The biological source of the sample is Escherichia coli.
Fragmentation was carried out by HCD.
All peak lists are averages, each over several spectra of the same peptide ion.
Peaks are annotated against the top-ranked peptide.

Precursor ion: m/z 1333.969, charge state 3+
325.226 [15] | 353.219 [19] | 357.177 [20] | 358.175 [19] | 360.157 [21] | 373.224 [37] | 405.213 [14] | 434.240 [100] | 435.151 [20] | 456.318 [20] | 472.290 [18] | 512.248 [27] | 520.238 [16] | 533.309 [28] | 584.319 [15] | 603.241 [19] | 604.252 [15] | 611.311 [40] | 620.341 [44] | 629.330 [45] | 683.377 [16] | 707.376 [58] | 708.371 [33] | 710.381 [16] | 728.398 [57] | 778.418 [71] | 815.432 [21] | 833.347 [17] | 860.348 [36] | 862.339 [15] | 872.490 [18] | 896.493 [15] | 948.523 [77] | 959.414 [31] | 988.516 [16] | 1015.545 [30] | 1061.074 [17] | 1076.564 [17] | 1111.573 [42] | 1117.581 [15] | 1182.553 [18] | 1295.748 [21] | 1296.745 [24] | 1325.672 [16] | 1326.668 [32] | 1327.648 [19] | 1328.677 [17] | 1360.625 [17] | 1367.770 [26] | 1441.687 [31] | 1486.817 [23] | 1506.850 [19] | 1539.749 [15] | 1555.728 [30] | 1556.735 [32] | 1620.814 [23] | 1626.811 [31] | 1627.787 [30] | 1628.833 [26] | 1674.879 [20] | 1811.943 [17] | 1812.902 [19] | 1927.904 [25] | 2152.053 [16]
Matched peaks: 434.240 -> y3 | 533.309 -> y4 | 620.341 -> y5 | 707.376 -> y6 | 778.418 -> y7 | 948.523 -> y9 | 1111.573 -> y10 | 1326.668 -> y12 | 1441.687 -> y13 | 1555.728 -> y14 | 1626.811 -> y15 | 1812.902 -> y16 | 1927.904 -> y17 | 629.330 -> b6 | 728.398 -> b7 | 815.432 -> b8 | 1015.545 -> b10 | 1627.787 -> y29-H2O^2 | 358.175 -> b3-H2O | 512.248 -> b5-H2O | 611.311 -> b6-H2O | 710.381 -> b7-H2O | 896.493 -> b9-H2O | 353.219 -> internal GPVV | 357.177 -> internal EQV | 360.157 -> internal PFD | 405.213 -> internal YGLA | 603.241 -> internal PFDNE | 604.252 -> internal PFDNE M+1 | 708.371 -> y6 M+1 | 1556.735 -> y14 M+1
Ranking:
1) EVFGPVVSVTPFDNEEQVVN[Deamidated]WANDSQYGLASSVWTK: toss-up
2) EVFGPVVSVTPFDNEEQVVNWAN[Deamidated]DSQYGLASSVWTK: long shot
3) EVFGPVVSVTPFDN[Deamidated]EEQVVNWANDSQYGLASSVWTK: long shot
Organism: Escherichia coli